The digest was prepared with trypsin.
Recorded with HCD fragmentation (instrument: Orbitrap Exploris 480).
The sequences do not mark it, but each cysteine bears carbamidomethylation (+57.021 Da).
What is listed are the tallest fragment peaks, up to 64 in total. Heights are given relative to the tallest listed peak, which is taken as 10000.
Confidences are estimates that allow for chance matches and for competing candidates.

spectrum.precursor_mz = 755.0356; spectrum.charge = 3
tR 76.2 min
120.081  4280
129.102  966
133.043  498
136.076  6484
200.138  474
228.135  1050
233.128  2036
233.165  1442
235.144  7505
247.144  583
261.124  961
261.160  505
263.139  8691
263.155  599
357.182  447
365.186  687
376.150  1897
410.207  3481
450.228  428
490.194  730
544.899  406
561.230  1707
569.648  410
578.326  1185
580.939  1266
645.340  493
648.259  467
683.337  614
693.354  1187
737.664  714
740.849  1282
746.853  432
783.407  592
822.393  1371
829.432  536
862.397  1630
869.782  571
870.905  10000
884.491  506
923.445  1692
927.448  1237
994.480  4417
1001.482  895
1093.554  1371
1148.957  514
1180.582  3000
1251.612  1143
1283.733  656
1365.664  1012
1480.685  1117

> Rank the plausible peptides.
YVFLPYDNASVATEDTSRSK - 99%

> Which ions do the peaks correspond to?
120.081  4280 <imm F>
129.102  966 <y1-H2O+>
133.043  498 <?>
136.076  6484 <imm Y>
200.138  474 <?>
228.135  1050 <?>
233.128  2036 <int. PY-CO>
233.165  1442 <int. FL-CO>
235.144  7505 <a2+>
247.144  583 <int. VF>
261.124  961 <int. PY>
261.160  505 <int. FL>
263.139  8691 <b2+>
263.155  599 <?>
357.182  447 <?>
365.186  687 <?>
376.150  1897 <int. PYD>
410.207  3481 <b3+>
450.228  428 <?>
490.194  730 <int. PYDN>
544.899  406 <?>
561.230  1707 <int. PYDNA>
569.648  410 <?>
578.326  1185 <y5+>
580.939  1266 <?>
645.340  493 <?>
648.259  467 <int. PYDNAS>
683.337  614 <y13++>
693.354  1187 <y6+>
737.664  714 <?>
740.849  1282 <y14++>
746.853  432 <?>
783.407  592 <b6+>
822.393  1371 <y7+>
829.432  536 <?>
862.397  1630 <y16-NH3++>
869.782  571 <?>
870.905  10000 <y16++>
884.491  506 <?>
923.445  1692 <y8+>
927.448  1237 <y17++>
994.480  4417 <y9+>
1001.482  895 <?>
1093.554  1371 <y10+>
1148.957  514 <?>
1180.582  3000 <y11+>
1251.612  1143 <y12+>
1283.733  656 <?>
1365.664  1012 <y13+>
1480.685  1117 <y14+>

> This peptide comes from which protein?
Fatty acid synthase (LOC113498344, A0A7E5W0P0), residues 1124 to 1143.

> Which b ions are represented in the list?
b2, b3 and b6.